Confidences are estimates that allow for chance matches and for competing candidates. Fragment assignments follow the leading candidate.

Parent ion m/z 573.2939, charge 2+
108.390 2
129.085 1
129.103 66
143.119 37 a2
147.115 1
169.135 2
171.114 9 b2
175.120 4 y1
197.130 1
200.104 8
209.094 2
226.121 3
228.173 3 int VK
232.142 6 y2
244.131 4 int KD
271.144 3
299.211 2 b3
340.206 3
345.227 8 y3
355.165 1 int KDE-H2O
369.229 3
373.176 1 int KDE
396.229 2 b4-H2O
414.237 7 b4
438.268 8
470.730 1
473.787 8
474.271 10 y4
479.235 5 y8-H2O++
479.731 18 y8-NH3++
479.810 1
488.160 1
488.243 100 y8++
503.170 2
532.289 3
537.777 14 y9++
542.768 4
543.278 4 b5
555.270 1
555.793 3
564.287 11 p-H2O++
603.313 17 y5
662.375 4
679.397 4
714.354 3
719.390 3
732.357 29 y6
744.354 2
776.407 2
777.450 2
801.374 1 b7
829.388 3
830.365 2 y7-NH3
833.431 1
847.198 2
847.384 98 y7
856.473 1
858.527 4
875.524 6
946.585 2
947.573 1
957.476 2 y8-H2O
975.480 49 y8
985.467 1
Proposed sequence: AVKDEEEIGR
Assignment confidence: high, 99%
Modifications: none
Formula: C47H80N14O19
Calculated monoisotopic mass: 1144.5724 Da
Precursor mass error: +0.7 ppm
Intensity explained: 72%
Bond coverage: 9 of 9
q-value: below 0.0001
From protein: Aminopeptidase YpdF (DEACI_2490, A0A8S0WGS5)
Organism: Acididesulfobacillus acetoxydans
Order taken from the database: none

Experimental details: The origin of the sample is Acididesulfobacillus acetoxydans. Sample details: strain: DSM 29876; material: cells; medium: anoxic basal medium with glycerol and yeast extract; time: mid-exponential phase; treatment: sulfate as electron acceptor (20 mM sulfate). The sample was digested using trypsin. Fragmentation: HCD; instrument: Orbitrap Exploris 480.